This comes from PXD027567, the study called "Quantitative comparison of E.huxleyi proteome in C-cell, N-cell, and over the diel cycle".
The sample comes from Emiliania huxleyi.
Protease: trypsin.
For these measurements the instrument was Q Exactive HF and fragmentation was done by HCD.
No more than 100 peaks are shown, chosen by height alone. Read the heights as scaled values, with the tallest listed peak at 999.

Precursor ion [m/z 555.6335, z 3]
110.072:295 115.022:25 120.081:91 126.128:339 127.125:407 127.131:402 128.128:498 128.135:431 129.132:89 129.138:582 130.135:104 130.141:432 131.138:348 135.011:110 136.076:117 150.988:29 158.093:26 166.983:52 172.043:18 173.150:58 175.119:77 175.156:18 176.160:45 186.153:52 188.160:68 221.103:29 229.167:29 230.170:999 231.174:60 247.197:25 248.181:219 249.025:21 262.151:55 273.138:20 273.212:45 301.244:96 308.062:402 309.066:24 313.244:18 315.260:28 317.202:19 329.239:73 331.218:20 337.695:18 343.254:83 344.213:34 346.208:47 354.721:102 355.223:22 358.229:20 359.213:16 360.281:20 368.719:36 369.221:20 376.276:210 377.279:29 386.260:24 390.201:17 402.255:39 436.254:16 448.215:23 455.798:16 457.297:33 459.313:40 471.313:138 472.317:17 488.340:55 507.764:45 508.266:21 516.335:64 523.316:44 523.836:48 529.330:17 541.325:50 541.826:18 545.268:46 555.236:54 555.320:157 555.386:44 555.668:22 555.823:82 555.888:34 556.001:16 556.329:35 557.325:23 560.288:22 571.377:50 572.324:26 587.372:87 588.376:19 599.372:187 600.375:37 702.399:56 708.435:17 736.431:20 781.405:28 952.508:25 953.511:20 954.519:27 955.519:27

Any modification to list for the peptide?
Yes, report a TMT 6/10/11-plex tag on the N-terminus, oxidation on M9 and a TMT 6/10/11-plex tag on K10.

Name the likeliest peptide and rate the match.
(+229.16)-LQQHYDAGM(+15.99)K(+229.16) (very strong, 99%)

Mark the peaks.
230.170 (tag ion) | 129.138 (reporter ion) | 128.128 (reporter ion) | 130.141 (reporter ion) | 128.135 (reporter ion) | 127.125 (reporter ion) | 127.131 (reporter ion) | 131.138 (reporter ion) | 126.128 (reporter ion) | 110.072 (imm(H)) | 376.276 (y_1) | 599.372 (b_3) | 471.313 (b_2) | 136.076 (imm(Y)) | 130.135 (reporter ion) | 129.132 (reporter ion) | 587.372 (y_4-64) | 343.254 (b_1) | 516.335 (y_3-64) | 231.174 (tag ion isotope) | 702.399 (y_5-64) | 571.377 (a_3) | 507.764 (b_6(2+)) | 523.316 (y_2) | 459.313 (y_2-64) | 600.375 (b_3 isotope) | 368.719 (b_4(2+)) | 377.279 (y_1 isotope) | 315.260 (a_1) | 508.266 (b_6(2+) isotope) | 369.221 (b_4(2+) isotope) | 736.431 (b_4) | 588.376 (y_4-64 isotope) | 472.317 (b_2 isotope) | 708.435 (a_4)

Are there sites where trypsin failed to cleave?
It has none.